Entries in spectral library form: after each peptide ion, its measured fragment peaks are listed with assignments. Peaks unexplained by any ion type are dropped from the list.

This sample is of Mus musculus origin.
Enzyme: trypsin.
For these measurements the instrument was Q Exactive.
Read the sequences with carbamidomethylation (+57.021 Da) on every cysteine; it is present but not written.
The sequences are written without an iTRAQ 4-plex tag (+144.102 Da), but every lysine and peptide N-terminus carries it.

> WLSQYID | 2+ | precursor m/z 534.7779
```
101.071 -> 4 = imm Q
134.045 -> 5 = y1+
136.076 -> 100 = imm Y
145.108 -> 12 = cleaved tag
198.087 -> 2 = internal SQ-H2O
201.123 -> 2 = internal LS
216.098 -> 2 = internal SQ
229.118 -> 2 = y2-H2O+
247.129 -> 11 = y2+
249.160 -> 10 = internal YI-CO
277.154 -> 2 = internal YI
303.194 -> 2 = a1+
331.188 -> 28 = b1+
444.272 -> 27 = b2+
503.309 -> 3 = a3+
513.294 -> 35 = b3-H2O+
531.304 -> 23 = b3+
631.369 -> 18 = a4+
641.353 -> 64 = b4-H2O+
659.364 -> 90 = b4+
794.432 -> 16 = a5+
804.416 -> 2 = b5-H2O+
805.406 -> 2 = b5-NH3+
822.427 -> 24 = b5+
```
Est. probability: 0.99